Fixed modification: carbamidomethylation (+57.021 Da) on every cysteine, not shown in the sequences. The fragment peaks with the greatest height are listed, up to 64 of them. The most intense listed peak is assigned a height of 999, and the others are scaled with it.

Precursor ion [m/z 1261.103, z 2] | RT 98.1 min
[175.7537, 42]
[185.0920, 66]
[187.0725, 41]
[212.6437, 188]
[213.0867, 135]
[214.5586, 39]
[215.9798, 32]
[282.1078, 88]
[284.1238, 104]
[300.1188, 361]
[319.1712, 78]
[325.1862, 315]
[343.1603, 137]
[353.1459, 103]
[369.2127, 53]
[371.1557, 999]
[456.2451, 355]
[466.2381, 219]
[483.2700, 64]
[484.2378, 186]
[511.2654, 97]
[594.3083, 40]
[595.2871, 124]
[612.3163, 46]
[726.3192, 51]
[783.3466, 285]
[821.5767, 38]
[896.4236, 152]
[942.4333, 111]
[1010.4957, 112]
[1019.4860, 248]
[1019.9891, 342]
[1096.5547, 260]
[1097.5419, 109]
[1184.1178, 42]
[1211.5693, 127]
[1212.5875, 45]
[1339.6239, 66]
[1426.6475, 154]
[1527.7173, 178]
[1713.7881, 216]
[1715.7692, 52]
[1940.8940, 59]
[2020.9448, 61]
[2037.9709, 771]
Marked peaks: [(319.1712, "y3 +SGR"), (466.2381, "y4 +F"), (595.2871, "y5 +E"), (726.3192, "y6 +M"), (783.3466, "y7 +G"), (896.4236, "y8 +L"), (1096.5547, "y10 +SL"), (1211.5693, "y11 +D"), (1339.6239, "y12 +Q"), (1426.6475, "y13 +S"), (1527.7173, "y14 +T"), (1713.7881, "y15 +W"), (942.4333, "y16++ +K(ac)"), (1940.8940, "y17 +G"), (2037.9709, "y18 +P"), (1019.4860, "y18++"), (185.0920, "b2 +SP"), (300.1188, "b3 +D"), (371.1557, "b4 +A"), (484.2378, "b5 +I"), (2020.9448, "y18-NH3"), (1010.4957, "y18-H2O++"), (282.1078, "b3-H2O"), (353.1459, "b4-H2O"), (1019.9891, "b19-NH3++"), (343.1603, "a4"), (456.2451, "a5"), (187.0725, "internal-DA"), (213.0867, "internal-PD"), (284.1238, "internal-PDA"), (325.1862, "internal-PGK(ac)"), (511.2654, "internal-PGK(ac)W"), (612.3163, "internal-PGK(ac)WT")]
Candidate sequences:
1. SPDAIPGK(ac)WTSQDSLLGMEFSGR	firm
Modifications: acetylation on K8 | Formula: C110H169N29O37S | Monoisotopic mass: 2520.1955 Da | Explained intensity: 90% | Bond coverage: 18 of 22 | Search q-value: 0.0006 | Taxon: Homo sapiens | Precursor neutral mass: 2520.191 Da | Termini: one end was not made by the enzyme

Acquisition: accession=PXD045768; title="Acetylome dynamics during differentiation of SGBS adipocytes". Sample species: Homo sapiens. The sample: strain: SGBS; material: differentiating adipocytes (cells); treatment: adipogenic differentiation; extract: acetyl-lysine immunoaffinity enriched peptides. The peptides come from proteins digested with trypsin. Measurements were performed with Q Exactive HF as the instrument.